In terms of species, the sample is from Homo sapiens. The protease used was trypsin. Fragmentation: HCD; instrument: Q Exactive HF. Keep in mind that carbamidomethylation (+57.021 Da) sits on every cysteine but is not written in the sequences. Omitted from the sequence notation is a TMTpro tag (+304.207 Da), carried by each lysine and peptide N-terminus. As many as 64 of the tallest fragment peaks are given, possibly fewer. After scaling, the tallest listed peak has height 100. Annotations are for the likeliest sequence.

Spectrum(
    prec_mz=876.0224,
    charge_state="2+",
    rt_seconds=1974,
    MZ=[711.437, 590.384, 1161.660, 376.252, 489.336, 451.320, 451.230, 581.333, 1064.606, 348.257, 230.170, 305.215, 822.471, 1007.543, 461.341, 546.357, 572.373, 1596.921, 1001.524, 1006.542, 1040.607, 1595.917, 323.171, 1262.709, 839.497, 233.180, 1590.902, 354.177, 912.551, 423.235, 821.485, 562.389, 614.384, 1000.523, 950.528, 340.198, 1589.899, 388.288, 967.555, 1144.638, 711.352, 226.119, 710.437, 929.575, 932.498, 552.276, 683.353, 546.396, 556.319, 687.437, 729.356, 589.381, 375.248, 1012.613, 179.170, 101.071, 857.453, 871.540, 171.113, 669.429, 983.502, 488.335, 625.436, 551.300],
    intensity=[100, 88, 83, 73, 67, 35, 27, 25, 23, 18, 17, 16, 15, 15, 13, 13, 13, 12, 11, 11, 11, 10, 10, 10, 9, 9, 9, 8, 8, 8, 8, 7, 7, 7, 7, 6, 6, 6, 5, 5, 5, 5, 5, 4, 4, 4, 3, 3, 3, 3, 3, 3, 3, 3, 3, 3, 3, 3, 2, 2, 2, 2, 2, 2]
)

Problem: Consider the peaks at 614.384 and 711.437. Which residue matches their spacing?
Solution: The spacing comes out at 97.053. That corresponds to proline (P), residue mass 97.053.

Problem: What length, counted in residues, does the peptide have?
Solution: The peptide has 10 residues.

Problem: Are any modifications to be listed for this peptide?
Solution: None to report.

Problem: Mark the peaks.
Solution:
101.071 → immonium Q
226.119 → internal-PQ
305.215 → tag ion
323.171 → internal-PPQ
348.257 → a1
354.177 → internal-PQQ
376.252 → b1
451.230 → internal-PPQQ
451.320 → y1
461.341 → a2
489.336 → b2
562.389 → a3
572.373 → b3-H2O
581.333 → y7^2+
590.384 → b3
614.384 → y2
669.429 → b4-H2O
687.437 → b4
711.437 → y3
821.485 → y4-H2O
822.471 → y4-NH3
839.497 → y4
912.551 → b6
950.528 → y5-NH3
967.555 → y5
1012.613 → a7
1040.607 → b7
1064.606 → y6
1144.638 → y7-NH3
1161.660 → y7
1262.709 → y8

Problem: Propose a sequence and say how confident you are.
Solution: AITPPQQPYK, 0.99

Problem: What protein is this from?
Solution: Cyclin-dependent kinase 12 (CDK12, Q9NYV4), residues 690 to 699.

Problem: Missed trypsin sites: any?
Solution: Zero missed sites.